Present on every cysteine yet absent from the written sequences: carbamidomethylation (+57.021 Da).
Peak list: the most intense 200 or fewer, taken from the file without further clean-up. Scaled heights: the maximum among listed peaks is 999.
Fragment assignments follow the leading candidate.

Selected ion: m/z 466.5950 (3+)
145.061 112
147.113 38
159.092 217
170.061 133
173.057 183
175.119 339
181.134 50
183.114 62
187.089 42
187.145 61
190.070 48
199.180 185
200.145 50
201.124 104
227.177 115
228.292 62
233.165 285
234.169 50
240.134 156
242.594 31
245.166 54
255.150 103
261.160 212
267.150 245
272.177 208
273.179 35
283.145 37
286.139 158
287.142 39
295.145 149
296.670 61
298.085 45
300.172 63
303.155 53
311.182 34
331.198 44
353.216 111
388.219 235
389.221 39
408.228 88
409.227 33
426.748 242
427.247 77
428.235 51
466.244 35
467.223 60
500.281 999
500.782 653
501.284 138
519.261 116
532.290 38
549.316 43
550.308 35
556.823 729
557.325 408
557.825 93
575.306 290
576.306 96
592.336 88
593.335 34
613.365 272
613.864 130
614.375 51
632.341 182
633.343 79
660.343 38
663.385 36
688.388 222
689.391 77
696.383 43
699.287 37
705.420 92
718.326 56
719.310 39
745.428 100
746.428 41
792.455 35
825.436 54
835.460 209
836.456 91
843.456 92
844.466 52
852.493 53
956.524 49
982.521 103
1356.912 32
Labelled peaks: 175.12 y1, 592.34 y4, 296.67 y4^2+, 705.42 y5, 353.22 y5^2+, 852.49 y6, 426.75 y6^2+, 500.28 y7^2+, 556.82 y8^2+, 613.37 y9^2+, 173.06 b2, 286.14 b3, 428.24 y3-NH3, 575.31 y4-NH3, 688.39 y5-NH3, 835.46 y6-NH3, 982.52 y7-NH3, 145.06 a2, 199.18 internal-LL-CO, 227.18 internal-LL, 233.17 internal-LF-CO, 261.16 internal-LF, 267.15 internal-FF-CO, 295.15 internal-FF, 408.23 internal-LFF, 234.17 internal-LF-CO 13C, 287.14 b3 13C, 409.23 internal-LFF 13C, 427.25 y6^2+ 13C, 500.78 y7^2+ 13C, 501.28 y7^2+ 13C2, 557.33 y8^2+ 13C, 557.83 y8^2+ 13C2, 576.31 y4-NH3 13C, 593.34 y4 13C, 613.86 y9^2+ 13C, 689.39 y5-NH3 13C, 836.46 y6-NH3 13C
Interpretation: GDLLFFIFNRR
Confidence: 99%
Other possibilities: none in contention
Elemental formula: C67H100N18O15
Calculated monoisotopic mass: 1396.7616 Da
Precursor error: +1.2 ppm
Bond coverage: 7 of 10
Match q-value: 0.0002

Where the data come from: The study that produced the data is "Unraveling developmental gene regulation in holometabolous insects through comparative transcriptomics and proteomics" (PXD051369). In terms of species, the sample is from Bombyx mori. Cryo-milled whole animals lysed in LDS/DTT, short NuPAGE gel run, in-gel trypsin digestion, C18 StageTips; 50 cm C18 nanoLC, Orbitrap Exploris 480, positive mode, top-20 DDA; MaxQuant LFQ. Experimental condition: material: whole animal; time: egg, freshly laid (white); stage: egg. Protease: trypsin. Tandem mass spectra were obtained on Orbitrap Exploris 480 by means of HCD fragmentation.